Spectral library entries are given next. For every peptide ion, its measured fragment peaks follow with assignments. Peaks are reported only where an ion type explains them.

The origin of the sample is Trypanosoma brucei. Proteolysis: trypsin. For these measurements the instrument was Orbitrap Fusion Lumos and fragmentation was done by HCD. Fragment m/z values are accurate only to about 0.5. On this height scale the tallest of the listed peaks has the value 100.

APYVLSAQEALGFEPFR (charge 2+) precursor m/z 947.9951
169.13,34 = b2
175.08,27 = y1
314.17,12 = b3-H2O
332.17,62 = b3
401.27,9 = y3-H2O
402.29,17 = y3-NH3
403.24,35 = a4
419.34,47 = y3
420.31,8 = y3 M+1
516.33,15 = a5
548.27,11 = y4
752.43,35 = y6
753.45,18 = y6 M+1
865.54,14 = y7
866.50,9 = y7 M+1
936.57,26 = y8
937.58,12 = y8 M+1
1065.61,22 = y9
1066.58,14 = y9 M+1
1176.68,11 = y10-NH3
1177.69,7 = y10-NH3 M+1
1193.71,29 = y10
1194.71,26 = y10 M+1
1264.71,40 = y11
1265.69,29 = y11 M+1
1334.71,10 = y12-NH3
1351.76,100 = y12
1352.78,81 = y12 M+1
1464.81,76 = y13
1465.85,60 = y13 M+1
1563.92,24 = y14
1564.96,23 = y14 M+1
1726.93,11 = y15
Confidence in the match: 0.99

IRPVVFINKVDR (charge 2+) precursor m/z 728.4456
157.11,20 = y1-H2O
175.16,65 = y1
253.20,100 = b2-NH3
270.22,44 = b2
367.12,7 = b3
517.27,7 = y4
537.40,8 = a5
545.33,10 = y9²⁺
565.48,8 = b5
594.07,16 = y10²⁺
614.40,9 = y5-NH3
631.40,9 = y5
719.77,33 = parent-H2O²⁺
744.43,7 = y6
891.56,13 = y7
939.56,11 = b8
990.67,12 = y8
1186.82,97 = y10
1187.81,54 = y10 M+1
1281.85,30 = b11
1282.85,21 = b11 M+1
Confidence in the match: 0.99

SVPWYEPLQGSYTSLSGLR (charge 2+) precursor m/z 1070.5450
169.09,4 = b2-H2O
175.14,5 = y1
256.12,32 = a3
284.15,59 = b3
345.20,4 = y3
432.27,5 = y4
470.40,4 = b4
632.55,5 = y6
690.13,13 = y13²⁺
733.39,7 = y7
896.63,4 = y8
897.53,3 = y8 M+1
977.72,13 = y17²⁺
983.53,5 = y9
984.55,4 = y9 M+1
1040.54,30 = y10
1041.61,14 = y10 M+1
1151.68,5 = y11-NH3
1152.64,3 = y11-NH3 M+1
1168.72,15 = y11
1169.68,10 = y11 M+1
1281.71,6 = y12
1282.76,5 = y12 M+1
1360.86,5 = y13-H2O
1361.86,6 = y13-NH3
1362.75,3 = y13-NH3 M+1
1378.84,100 = y13
1379.84,73 = y13 M+1
1489.93,4 = y14-H2O
1507.90,31 = y14
1670.92,24 = y15
1671.96,23 = y15 M+1
1857.04,5 = y16
1857.97,4 = y16 M+1
Confidence in the match: 0.99